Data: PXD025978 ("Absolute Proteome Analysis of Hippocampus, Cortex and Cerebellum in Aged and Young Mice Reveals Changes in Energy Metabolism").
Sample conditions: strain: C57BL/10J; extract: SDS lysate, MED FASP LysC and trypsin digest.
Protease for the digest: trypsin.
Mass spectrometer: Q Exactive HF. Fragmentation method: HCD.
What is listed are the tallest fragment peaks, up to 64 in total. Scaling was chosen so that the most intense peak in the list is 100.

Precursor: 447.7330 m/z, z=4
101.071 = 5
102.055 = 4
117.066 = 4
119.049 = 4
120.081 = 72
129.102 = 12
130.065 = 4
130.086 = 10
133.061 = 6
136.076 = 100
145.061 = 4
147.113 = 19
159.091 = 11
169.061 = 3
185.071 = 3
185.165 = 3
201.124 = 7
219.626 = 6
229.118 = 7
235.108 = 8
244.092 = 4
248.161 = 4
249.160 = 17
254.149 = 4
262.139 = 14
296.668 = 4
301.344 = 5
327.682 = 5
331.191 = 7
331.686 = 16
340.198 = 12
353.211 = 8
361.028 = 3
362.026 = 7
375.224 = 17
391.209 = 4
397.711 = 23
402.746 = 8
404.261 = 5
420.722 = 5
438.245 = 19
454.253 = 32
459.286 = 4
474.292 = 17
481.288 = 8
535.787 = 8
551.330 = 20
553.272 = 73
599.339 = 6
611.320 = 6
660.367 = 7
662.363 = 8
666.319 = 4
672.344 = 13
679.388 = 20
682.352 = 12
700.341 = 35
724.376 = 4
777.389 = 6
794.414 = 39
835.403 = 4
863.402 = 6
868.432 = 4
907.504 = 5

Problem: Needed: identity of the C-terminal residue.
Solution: That is lysine (K).

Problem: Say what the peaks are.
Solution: 147.113 y1; 248.161 y2; 404.261 y3; 551.330 y4; 679.388 y5; 340.198 y5++; 794.414 y6; 397.711 y6++; 907.504 y7; 454.253 y7++; 535.787 y8++; 129.102 y1-H2O; 130.086 y1-NH3; 662.363 y5-NH3; 331.191 y5-H2O++; 331.686 y5-NH3++; 777.389 y6-NH3; 169.061 b2-H2O; 438.245 b4-H2O; 219.626 b4-H2O++; 553.272 b5-H2O; 700.341 b6-H2O; 863.402 b7-H2O; 102.055 a1; 201.124 internal-LD-CO; 229.118 internal-LD; 244.092 internal-DQ; 101.071 immonium Q; 120.081 immonium F; 136.076 immonium Y

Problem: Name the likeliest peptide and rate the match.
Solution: EGLRDFYLDQFRTK, probability 0.99

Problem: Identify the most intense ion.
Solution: At m/z 136.076: immonium Y, corresponding to the immonium ion of tyrosine.

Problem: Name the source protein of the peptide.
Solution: Glutamate receptor ionotropic, NMDA 2B (Grin2b, Q01097), residues 1127 to 1140.

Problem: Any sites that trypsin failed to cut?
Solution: 2 skipped, after R4 and R12.

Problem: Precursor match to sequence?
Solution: Calculated m/z: 447.7323; error: +1.5 ppm.